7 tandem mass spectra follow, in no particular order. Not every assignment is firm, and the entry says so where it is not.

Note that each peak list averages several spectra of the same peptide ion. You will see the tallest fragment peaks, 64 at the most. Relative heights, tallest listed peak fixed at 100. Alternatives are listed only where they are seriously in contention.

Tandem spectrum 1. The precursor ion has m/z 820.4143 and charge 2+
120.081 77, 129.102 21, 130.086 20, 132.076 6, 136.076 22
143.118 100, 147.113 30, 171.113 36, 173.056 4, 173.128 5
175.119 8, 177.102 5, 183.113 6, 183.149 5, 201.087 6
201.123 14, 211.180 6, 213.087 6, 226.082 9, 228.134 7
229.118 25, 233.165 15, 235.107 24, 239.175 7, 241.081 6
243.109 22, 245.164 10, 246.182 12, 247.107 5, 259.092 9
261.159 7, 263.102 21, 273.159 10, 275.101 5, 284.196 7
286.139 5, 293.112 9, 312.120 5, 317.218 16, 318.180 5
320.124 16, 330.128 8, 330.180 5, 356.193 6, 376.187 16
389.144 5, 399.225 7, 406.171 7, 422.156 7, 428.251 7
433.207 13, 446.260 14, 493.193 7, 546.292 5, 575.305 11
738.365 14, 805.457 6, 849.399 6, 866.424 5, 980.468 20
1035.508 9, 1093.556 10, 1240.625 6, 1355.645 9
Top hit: GIIDF(deam)LNQYEEAVK
Est. probability: 99%
PTMs: deamidation on F5; Share of listed intensity explained: 71%; Order not shown by the fragments: G1-I2
Assigned peaks:
y1	147.113
y2	246.182
y3	317.218
y4	446.260
y5	575.305
y6	738.365
y7	866.424
y8	980.468
y9	1093.556
b2	171.113
b3	284.196
b4	399.225
y1-18	129.102
y1-17	130.086
y4-18	428.251
y7-17	849.399
a2	143.118
internal EA	201.087
internal ID-28	201.123
internal LN	228.134
internal ID	229.118
internal EE-18	241.081
internal NQ	243.109
internal EE	259.092
internal YE-18	275.101
internal YE	293.112
internal EEA-18	312.120
internal EEA	330.128
internal LNQ	356.193
internal F(deam)LN	376.187
internal NQY	406.171
internal YEE	422.156
internal YEEA	493.193
immonium F	120.081
immonium Y	136.076

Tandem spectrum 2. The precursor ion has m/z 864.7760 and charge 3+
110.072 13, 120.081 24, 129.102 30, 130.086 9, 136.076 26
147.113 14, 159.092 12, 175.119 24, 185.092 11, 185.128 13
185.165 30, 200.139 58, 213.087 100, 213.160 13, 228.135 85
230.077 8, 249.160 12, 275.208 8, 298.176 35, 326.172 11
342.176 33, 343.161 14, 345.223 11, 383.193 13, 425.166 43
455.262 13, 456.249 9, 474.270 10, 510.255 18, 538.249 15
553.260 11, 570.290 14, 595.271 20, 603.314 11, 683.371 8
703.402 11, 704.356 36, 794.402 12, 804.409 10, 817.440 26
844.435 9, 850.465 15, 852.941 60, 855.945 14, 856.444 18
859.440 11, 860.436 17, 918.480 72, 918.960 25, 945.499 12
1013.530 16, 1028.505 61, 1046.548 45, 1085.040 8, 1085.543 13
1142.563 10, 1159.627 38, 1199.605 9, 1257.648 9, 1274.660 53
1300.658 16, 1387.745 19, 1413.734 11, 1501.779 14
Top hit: QTPDIGYIPGHLTWYFGEELKK
Est. probability: 90%
PTMs: none; Share of listed intensity explained: 38%; Order not shown by the fragments: Q1-I8, G10-H11, G17-L20
Assigned peaks:
y1	147.113
y2	275.208
y6	703.402
y7	850.465
y8	1013.530
y9	1199.605
y10	1300.658
y11	1413.734
y13^2+	804.409
y14^2+	852.941
y1-18	129.102
y1-17	130.086
y14-17^2+	844.435
b2-17	213.087
b4-17	425.166
b5-17	538.249
b6-17	595.271
b12-18	1274.660
internal PDI	326.172
internal PDIG	383.193
immonium H	110.072
immonium F	120.081
immonium Y	136.076
immonium W	159.092

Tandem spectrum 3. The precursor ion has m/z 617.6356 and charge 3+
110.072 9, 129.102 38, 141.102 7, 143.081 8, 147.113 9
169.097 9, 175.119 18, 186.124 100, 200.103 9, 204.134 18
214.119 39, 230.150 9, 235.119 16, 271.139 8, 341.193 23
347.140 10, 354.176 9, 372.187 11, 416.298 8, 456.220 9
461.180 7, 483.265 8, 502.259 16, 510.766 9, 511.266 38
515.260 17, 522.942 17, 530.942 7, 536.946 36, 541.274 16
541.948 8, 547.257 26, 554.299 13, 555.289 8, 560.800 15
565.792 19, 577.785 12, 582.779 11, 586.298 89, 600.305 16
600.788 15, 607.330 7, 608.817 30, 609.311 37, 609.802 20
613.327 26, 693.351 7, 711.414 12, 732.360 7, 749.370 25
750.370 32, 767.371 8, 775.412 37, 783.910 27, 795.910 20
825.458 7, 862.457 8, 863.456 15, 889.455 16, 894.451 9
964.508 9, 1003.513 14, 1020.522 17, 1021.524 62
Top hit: EGMKAVAAGM(ox)NPM(ox)DLKR
Est. probability: 90%
PTMs: oxidation on M10 and oxidation on M13; Share of listed intensity explained: 12%; Order not shown by the fragments: E1-A7, G9-M10, P12-D14, L15-K16
Assigned peaks:
y1	175.119
y3	416.298
y6	775.412
y7	889.455
y9^2+	547.257
y10^2+	582.779
y6-64	711.414
y7-64	825.458
y9-64^2+	515.260

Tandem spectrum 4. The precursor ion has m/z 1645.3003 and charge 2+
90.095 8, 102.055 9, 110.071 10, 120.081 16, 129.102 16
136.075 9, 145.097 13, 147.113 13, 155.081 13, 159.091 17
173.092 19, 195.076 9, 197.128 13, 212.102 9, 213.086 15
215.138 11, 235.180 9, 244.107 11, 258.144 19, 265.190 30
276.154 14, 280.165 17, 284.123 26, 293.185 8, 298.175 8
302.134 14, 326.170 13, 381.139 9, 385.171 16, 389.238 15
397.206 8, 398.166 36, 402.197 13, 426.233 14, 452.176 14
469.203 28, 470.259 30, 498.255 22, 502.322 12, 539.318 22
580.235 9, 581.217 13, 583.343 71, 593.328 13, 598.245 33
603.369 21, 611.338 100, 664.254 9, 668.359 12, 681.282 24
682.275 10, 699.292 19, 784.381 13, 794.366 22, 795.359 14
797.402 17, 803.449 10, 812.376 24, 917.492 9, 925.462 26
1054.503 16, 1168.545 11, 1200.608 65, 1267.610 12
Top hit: TAEM(cam)LLGEQENVGWIDFVPGENAETLIEK
Est. probability: 50%
Other candidates: TAEMLLGEQENVGWID(cam)FVPGENAETLIEK (confidence 15%); TAEMLLGE(cam)QENVGWIDFVPGENAETLIEK (confidence 10%); TAEMLLGEQE(cam)NVGWIDFVPGENAETLIEK (confidence 10%)
Assigned peaks under the best match:
y1	147.113
y2	276.154
y3	389.238
y4	502.322
y5	603.369
y7	803.449
y8	917.492
y11	1200.608
b2	173.092
b3	302.134
y1-18	129.102
y2-18	258.144
b2-18	155.081
b3-18	284.123
a2	145.097
internal PGEN	398.166
internal PGENA	469.203
internal PGENAE	598.245
immonium E	102.055
immonium F	120.081
immonium W	159.091

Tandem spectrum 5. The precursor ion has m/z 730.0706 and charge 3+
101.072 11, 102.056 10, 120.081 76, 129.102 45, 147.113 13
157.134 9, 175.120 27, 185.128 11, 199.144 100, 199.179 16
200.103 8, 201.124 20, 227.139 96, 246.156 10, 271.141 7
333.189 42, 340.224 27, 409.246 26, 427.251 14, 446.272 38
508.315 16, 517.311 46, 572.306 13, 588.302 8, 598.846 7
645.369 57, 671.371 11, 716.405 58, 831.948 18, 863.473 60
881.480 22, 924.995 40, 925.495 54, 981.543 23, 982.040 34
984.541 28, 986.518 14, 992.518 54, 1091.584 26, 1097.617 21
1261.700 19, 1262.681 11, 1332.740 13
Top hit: (ac)-ALLSVSDKAGIVEFAQALSAR
Est. probability: 99%
PTMs: acetylation on the N-terminus; Share of listed intensity explained: 89%; Order not shown by the fragments: A1-L2, S6-K8
Assigned peaks:
y1	175.120
y2	246.156
y3	333.189
y4	446.272
y5	517.311
y6	645.369
y7	716.405
y8	863.473
y9	992.518
y10	1091.584
y12	1261.700
y13	1332.740
y16^2+	831.948
y17^2+	881.480
y18^2+	924.995
y19^2+	981.543
b2	227.139
b3	340.224
b4	427.251
b10	984.541
b11	1097.617
b12^2+	598.846
b4-18	409.246
b5-18	508.315
a2	199.144
internal AL-28	157.134
internal AL	185.128
internal AQ	200.103
internal LS	201.124
internal AQA	271.141
immonium Q	101.072
immonium E	102.056
immonium F	120.081
y18^2+ M+1	925.495
y19^2+ M+1	982.040

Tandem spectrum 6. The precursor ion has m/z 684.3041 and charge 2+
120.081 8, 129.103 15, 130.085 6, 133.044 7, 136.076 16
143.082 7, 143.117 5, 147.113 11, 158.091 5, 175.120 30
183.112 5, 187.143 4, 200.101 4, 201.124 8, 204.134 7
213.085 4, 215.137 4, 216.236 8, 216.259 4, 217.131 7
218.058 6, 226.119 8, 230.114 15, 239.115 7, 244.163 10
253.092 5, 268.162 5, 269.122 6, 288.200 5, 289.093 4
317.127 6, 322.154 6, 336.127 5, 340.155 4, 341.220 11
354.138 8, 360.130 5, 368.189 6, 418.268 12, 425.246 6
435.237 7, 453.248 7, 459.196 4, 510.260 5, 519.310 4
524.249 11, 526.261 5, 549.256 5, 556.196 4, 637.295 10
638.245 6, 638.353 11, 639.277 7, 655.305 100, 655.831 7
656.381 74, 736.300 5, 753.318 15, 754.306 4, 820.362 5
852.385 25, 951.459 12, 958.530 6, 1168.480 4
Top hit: (cam)-AAGC(cam)VVNDYADR
Est. probability: 99%
PTMs: carbamidomethylation on the N-terminus and carbamidomethylation on C4; Share of listed intensity explained: 24%; Order not shown by the fragments: A1-A2, G3-C4, Y9-D11
Assigned peaks:
y1	175.120
y4	524.249
y5	639.277
y6	753.318
y7	852.385
y8	951.459
b2	200.101
y1-17	158.091
y6-17	736.300
b3-18	239.115
internal AGC(cam)	289.093
internal GC(cam)V	317.127
immonium C(cam)	133.044
immonium Y	136.076

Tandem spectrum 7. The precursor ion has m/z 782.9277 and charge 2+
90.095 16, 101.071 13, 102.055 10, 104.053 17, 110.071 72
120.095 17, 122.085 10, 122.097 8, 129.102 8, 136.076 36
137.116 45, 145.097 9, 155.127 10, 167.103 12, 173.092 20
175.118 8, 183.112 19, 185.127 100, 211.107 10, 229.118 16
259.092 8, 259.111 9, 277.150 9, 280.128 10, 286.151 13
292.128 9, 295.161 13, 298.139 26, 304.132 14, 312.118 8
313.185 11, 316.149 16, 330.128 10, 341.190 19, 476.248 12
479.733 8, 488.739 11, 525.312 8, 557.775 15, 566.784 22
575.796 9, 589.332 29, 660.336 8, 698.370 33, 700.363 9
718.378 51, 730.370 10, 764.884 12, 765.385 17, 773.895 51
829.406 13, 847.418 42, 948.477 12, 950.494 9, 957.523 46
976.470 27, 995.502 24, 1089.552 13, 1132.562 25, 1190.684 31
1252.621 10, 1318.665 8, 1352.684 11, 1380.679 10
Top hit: TAMAPK(+8)PATTTTVTR(+10)
Est. probability: 90%
PTMs: a heavy SILAC label on K6 and a heavy SILAC label on R15; Share of listed intensity explained: 20%; Order not shown by the fragments: T1-A2, P5-K6, P7-T14
Assigned peaks:
y1	185.127
y9	957.523
y11	1190.684
b2	173.092
b3	304.132
a2	145.097
immonium M	104.053

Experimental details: The biological material was derived from Escherichia coli. Ions fragmented via HCD.